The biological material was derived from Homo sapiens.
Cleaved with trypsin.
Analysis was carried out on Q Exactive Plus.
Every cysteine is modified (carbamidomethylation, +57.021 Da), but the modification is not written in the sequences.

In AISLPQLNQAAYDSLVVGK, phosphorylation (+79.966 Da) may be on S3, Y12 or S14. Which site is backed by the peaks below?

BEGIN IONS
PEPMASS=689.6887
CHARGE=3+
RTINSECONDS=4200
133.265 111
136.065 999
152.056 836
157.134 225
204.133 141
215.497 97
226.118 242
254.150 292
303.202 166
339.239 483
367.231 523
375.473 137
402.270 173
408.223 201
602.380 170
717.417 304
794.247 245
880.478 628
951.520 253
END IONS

The site is S3: AIS(ph)LPQLNQAAYDSLVVGK. y8 at 880.478 and y9 at 951.520 can be explained by S3 but not by Y12. Localization to S3 is in line with y7 at 717.417, y8 at 880.478 and y9 at 951.520; localization to S14 is not.

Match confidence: secure
Assignments: 157.134 [a2] | 204.133 [y2] | 226.118 [internal PQ] | 254.150 [b3-H3PO4] | 303.202 [y3] | 367.231 [b4-H3PO4] | 402.270 [y4] | 602.380 [y6] | 717.417 [y7] | 880.478 [y8] | 951.520 [y9]